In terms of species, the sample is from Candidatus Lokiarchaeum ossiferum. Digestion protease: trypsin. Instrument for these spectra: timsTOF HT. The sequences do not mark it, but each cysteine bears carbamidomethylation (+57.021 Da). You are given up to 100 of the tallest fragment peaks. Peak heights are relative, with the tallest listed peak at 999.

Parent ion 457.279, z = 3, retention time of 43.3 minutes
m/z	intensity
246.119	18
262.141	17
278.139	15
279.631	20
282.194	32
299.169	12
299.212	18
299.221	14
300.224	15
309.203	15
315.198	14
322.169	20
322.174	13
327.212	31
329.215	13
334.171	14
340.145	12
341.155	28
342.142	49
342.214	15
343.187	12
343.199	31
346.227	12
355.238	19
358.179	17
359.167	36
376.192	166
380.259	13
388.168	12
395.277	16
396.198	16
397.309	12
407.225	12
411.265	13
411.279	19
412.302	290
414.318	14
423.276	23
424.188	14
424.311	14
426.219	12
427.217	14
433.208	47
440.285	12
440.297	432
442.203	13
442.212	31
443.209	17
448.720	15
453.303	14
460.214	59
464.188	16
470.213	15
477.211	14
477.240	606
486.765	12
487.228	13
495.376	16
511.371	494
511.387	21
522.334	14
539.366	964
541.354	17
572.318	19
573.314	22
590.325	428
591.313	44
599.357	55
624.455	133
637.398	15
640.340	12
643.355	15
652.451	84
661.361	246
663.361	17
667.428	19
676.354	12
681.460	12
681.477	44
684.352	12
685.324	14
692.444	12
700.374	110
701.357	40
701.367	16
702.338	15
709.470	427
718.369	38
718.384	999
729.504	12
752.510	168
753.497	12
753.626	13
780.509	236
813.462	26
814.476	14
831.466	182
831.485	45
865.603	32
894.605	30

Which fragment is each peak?
299.22 is a3 | 309.20 is b3-H2O | 322.17 is y6-H2O(2+) | 327.21 is b3 | 343.20 is internal GALT | 355.24 is b7(2+) | 358.18 is y3-H2O | 359.17 is y3-NH3 | 376.19 is y3 | 412.30 is a4 | 423.28 is b4-NH3 | 440.30 is b4 | 460.21 is y4-NH3 | 477.24 is y4 | 511.37 is a5 | 522.33 is b5-NH3 | 539.37 is b5 | 572.32 is y5-H2O | 590.33 is y5 | 624.46 is a6 | 643.36 is y6-H2O | 652.45 is b6 | 661.36 is y6 | 681.48 is a7 | 692.44 is b7-NH3 | 700.37 is y7-H2O | 701.36 is y7-NH3 | 709.47 is b7 | 718.38 is y7 | 752.51 is a8 | 780.51 is b8 | 813.46 is y8-H2O | 831.47 is y8

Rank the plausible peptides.
RGIIVIGALTNSR
Confidence in the match: 0.99
Could also be: none

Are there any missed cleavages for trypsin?
1, namely after R1.

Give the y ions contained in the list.
y3, y4, y5, y6, y7 and y8.

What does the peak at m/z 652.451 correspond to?
It is b6 at m/z 652.451: the first 6 residues (RGIIVI), charge 1+.

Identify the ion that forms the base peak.
mz=718.384; ion=y7; description=the last 7 residues (GALTNSR), charge 1+